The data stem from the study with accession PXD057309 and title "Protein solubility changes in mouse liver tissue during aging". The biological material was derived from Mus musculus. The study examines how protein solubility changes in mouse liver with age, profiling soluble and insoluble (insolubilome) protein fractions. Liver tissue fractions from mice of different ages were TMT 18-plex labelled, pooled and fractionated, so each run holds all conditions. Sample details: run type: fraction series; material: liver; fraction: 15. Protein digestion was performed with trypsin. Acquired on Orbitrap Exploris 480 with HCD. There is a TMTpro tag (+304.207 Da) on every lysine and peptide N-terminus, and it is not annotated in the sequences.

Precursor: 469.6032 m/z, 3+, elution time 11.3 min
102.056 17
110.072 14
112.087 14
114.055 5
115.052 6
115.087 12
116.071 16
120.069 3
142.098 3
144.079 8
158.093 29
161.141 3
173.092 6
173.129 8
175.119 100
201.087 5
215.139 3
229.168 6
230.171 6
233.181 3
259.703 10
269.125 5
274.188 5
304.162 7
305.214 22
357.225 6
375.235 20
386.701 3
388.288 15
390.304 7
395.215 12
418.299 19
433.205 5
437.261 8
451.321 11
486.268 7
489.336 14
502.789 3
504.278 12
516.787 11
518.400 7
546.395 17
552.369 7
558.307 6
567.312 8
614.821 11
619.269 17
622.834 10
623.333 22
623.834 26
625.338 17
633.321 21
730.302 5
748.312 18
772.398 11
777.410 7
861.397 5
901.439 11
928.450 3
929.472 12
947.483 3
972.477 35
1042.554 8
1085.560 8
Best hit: LAEREETVR - 99%
Modified residues: only the fixed ones; Molecular formula: C53[13C]7H104N16[15N]2O20; Calculated mass: 1405.7850 Da; Error: +2.0 ppm; Explained intensity: 52%; Bond coverage: 8 of 8; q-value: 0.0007; Protein: A-kinase anchor protein 13 (Akap13, E9Q394); Location: 2583-2591; Observed mass: 1405.788 Da
Labelled peaks: 175.119 is y1 | 972.477 is y8-NH3 | 158.093 is y1-NH3 | 305.214 is tag ion | 633.321 is y5 | 375.235 is y3 | 418.299 is b1 | 102.056 is immonium E | 112.087 is immonium R-NH3 | 489.336 is b2 | 504.278 is y4 | 395.215 is y6^2 | 516.787 is b6^2 | 772.398 is y6-NH3 | 901.439 is y7-NH3 | 567.312 is b7^2 | 486.268 is y4-H2O | 390.304 is a1 | 357.225 is y3-H2O | 558.307 is b7-H2O^2 | 173.092 is int. AE-CO | 274.188 is y2 | 201.087 is int. AE | 386.701 is y6-NH3^2